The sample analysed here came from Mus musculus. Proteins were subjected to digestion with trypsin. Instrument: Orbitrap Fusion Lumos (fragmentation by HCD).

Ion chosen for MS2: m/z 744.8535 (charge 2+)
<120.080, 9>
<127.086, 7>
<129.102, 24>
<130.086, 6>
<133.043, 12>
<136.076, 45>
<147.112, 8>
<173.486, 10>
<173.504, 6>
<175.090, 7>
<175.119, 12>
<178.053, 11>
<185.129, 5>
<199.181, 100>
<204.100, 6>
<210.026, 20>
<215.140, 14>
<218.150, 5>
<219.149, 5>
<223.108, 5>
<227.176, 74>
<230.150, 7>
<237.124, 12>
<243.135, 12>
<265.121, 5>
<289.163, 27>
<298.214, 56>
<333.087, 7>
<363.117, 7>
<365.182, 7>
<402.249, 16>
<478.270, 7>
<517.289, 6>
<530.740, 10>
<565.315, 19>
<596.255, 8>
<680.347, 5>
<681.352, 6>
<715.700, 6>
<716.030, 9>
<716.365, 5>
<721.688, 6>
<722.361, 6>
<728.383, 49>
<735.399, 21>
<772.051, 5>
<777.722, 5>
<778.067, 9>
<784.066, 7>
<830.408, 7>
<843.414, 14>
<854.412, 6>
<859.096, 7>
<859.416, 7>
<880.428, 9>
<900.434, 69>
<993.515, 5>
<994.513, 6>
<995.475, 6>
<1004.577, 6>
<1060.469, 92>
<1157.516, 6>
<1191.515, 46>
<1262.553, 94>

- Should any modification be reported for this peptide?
  Yes, modified as follows: carbamidomethylation on C5.

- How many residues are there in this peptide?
  Its length is 13 residues.

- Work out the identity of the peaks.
  175.119: y1 | 289.163: y3 | 402.249: y4 | 565.315: y5 | 728.383: y6 | 843.414: y7 | 900.434: y8 | 1060.469: y9 | 530.740: y9(2+) | 1191.515: y10 | 596.255: y10(2+) | 1262.553: y11 | 227.176: b2 | 298.214: b3 | 199.181: a2 | 185.129: IA internal | 363.117: AMC[+57.0215] internal | 133.043: C(cam) immonium | 136.076: Y immonium

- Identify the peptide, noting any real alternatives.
  IIAMC[+57.0215]GDYYIGGR [0.99]

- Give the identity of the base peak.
  At m/z 199.181 the ion is a2, which denotes the first 2 residues (II), charge 1+, minus CO.

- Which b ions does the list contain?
  b2 and b3.